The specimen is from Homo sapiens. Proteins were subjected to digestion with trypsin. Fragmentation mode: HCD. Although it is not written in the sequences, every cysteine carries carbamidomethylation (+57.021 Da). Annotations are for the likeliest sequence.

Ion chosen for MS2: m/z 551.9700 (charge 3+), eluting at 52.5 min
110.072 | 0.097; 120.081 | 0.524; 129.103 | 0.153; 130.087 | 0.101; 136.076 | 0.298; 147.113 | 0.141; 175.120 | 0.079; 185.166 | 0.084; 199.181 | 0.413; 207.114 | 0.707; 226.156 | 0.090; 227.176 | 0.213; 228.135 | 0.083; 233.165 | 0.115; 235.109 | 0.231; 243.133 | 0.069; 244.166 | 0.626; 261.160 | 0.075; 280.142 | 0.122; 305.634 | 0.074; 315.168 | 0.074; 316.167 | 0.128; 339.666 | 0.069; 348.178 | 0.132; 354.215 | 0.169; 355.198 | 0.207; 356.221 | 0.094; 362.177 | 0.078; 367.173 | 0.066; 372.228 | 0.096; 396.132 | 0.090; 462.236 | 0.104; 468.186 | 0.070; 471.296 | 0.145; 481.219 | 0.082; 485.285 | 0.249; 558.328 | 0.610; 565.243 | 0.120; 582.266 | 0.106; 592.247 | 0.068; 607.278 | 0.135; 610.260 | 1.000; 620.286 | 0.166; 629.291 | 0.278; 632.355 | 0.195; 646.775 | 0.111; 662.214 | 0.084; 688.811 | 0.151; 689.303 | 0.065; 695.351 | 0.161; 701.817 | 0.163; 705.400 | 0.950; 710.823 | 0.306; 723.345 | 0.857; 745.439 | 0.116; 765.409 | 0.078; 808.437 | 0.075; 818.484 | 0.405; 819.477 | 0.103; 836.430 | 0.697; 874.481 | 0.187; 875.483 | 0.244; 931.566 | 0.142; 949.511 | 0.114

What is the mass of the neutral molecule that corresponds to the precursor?
Result 1652.888 Da; calc: (m/z − 1.00728) × 3.

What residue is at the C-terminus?
K, lysine.

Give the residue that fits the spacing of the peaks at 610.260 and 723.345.
The gap is 113.085, which matches leucine or isoleucine (L/I), residue mass 113.084.

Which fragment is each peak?
| m/z | ion |
|---|---|
| 110.072 | imm H |
| 120.081 | imm F |
| 129.103 | y1-H2O+ |
| 130.087 | y1-NH3+ |
| 147.113 | y1+ |
| 199.181 | internal IL-CO |
| 207.114 | internal FS-CO |
| 226.156 | y2-H2O+ |
| 227.176 | internal IL |
| 228.135 | internal VQ |
| 233.165 | internal IF-CO |
| 235.109 | internal FS |
| 243.133 | internal EI |
| 244.166 | y2+ |
| 261.160 | internal IF |
| 280.142 | b3+ |
| 305.634 | b6++ |
| 315.168 | internal SVQ |
| 354.215 | y3-H2O+ |
| 355.198 | y3-NH3+ |
| 356.221 | internal EIL |
| 362.177 | b7++ |
| 367.173 | b4+ |
| 372.228 | y3+ |
| 462.236 | internal FSVQ |
| 468.186 | internal HSNE |
| 471.296 | y4+ |
| 481.219 | b5+ |
| 558.328 | y5+ |
| 582.266 | a6+ |
| 592.247 | b6-H2O+ |
| 610.260 | b6+ |
| 695.351 | a7+ |
| 705.400 | y6+ |
| 723.345 | b7+ |
| 808.437 | a8+ |
| 818.484 | y7+ |
| 836.430 | b8+ |
| 931.566 | y8+ |
| 949.511 | b9+ |

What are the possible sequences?
AAHSNEILIFSVQPK
Confidence in the match: fairly confident, 90%

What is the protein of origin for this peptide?
Kelch domain-containing protein 2 (KLHDC2, Q9Y2U9), residues 348 to 362.

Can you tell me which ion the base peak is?
It is b6+ at m/z 610.260: the first 6 residues (AAHSNE), charge 1+.

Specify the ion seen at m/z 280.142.
The peak at m/z 280.142 is b3+: the first 3 residues (AAH), charge 1+.

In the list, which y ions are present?
y1, y2, y3, y4, y5, y6, y7 and y8.